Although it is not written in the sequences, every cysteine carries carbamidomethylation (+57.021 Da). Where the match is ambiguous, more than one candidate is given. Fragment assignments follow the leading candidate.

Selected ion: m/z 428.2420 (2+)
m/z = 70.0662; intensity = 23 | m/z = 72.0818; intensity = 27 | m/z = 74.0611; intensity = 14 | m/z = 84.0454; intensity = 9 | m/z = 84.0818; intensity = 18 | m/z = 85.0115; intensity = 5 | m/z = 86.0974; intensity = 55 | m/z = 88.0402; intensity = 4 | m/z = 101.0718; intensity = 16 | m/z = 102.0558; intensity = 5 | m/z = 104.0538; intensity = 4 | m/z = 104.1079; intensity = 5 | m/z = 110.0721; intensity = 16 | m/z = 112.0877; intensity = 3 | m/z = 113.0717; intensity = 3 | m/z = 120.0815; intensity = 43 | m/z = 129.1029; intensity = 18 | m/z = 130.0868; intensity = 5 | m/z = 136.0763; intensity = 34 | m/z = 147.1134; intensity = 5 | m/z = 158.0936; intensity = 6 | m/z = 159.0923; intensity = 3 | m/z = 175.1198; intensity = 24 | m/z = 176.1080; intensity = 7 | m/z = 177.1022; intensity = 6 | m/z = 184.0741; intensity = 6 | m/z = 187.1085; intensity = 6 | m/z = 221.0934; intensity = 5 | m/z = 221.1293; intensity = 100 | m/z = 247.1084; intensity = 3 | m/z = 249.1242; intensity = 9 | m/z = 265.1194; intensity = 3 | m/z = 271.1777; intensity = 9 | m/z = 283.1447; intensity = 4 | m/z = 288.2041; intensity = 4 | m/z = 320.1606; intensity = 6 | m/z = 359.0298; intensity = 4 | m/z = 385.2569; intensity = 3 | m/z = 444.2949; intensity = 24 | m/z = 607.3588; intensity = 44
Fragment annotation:
175.1198,y1 +R
288.2041,y2 +L
444.2949,y4 +GV
607.3588,y5 +Y
249.1242,b2 +TF
158.0936,y1-NH3
271.1777,y2-NH3
74.0611,a1
221.1293,a2
221.0934,int YG
320.1606,int YGV
72.0818,immonium V
86.0974,immonium L/I
112.0877,immonium R-NH3
120.0815,immonium F
136.0763,immonium Y
What it could be: {"TFYGVLR": "very high"}
Modified residues: none; Formula: C41H62N10O10; Mass error: +5.1 ppm; Explained intensity: 69%; Order not fixed by the main ion series: T1-F2, G4-V5

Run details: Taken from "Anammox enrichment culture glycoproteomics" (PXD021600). Species in the dataset: Candidatus Kuenenia stuttgartensis and Candidatus Brocadia sapporoensis. Recorded for this sample: material: enrichment culture biomass. The peptides result from digestion with trypsin. Peptides were fragmented with HCD and the spectra were recorded on Q Exactive.